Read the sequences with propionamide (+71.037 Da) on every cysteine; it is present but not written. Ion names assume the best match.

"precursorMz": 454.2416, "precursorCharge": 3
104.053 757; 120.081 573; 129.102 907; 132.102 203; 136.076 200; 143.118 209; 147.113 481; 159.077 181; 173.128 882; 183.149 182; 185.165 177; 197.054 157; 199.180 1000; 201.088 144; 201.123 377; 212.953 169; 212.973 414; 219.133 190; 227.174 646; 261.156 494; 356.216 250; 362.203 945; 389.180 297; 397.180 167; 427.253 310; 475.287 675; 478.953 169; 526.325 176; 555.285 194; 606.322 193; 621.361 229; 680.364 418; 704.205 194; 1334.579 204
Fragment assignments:
y1 +K	147.11
y2 +N	261.16
y3 +T	362.20
y4 +L	475.29
y5 +M	606.32
b2 +LI	227.17
b3 +E	356.22
b4 +A	427.25
b5 +V	526.33
y1-H2O	129.10
a2	199.18
int. EA	201.09
imm. M	104.05
Match: LIEAVDNMLTNK 99%
Modified residues: none; Monoisotopic mass: 1359.7068 Da; Precursor mass error: -2.8 ppm; Matched intensity: 55%; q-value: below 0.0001; Source protein: EH domain containing 4 (EHD4, E1BJV0); Organism: Bos taurus; Order taken from the database: D6-N7

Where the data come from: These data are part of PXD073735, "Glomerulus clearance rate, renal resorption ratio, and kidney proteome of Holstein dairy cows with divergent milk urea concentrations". Origin (species): Bos taurus. Proteins were cut into peptides with trypsin. Which instrument? Q Exactive HF.